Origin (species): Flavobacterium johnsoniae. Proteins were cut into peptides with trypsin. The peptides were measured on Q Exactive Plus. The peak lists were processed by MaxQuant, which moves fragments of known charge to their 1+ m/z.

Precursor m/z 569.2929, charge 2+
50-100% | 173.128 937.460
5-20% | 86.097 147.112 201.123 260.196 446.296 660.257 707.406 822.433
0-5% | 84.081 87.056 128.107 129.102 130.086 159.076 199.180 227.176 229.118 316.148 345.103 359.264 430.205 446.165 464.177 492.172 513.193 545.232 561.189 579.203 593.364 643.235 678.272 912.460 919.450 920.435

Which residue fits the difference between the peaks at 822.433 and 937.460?
The two peaks differ by 115.027; this matches aspartate (D), residue mass 115.027.

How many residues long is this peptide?
Peptide length = 10 residues.

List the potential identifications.
SLDDNFSVIK
Confidence in the match: confident, 99%

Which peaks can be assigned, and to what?
y1	147.112
y2	260.196
y3	359.264
y4	446.296
y5	593.364
y6	707.406
y7	822.433
y8	937.460
b2	201.123
b3	316.148
y1-H2O	129.102
y1-NH3	130.086
y8-H2O	919.450
y8-NH3	920.435
a2	173.128
int. LD	229.118
int. DDN	345.103
int. DNFS	464.177
int. DDNF	492.172
immonium K-NH3	84.081
immonium L/I	86.097
immonium N	87.056

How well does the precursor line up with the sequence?
The error is -0.1 ppm, given a calculated m/z of 569.2930.

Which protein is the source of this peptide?
Tail-specific protease (BKM63_08145, A0A1J7CML4), residues 216 to 225 (shared; other genes: 1).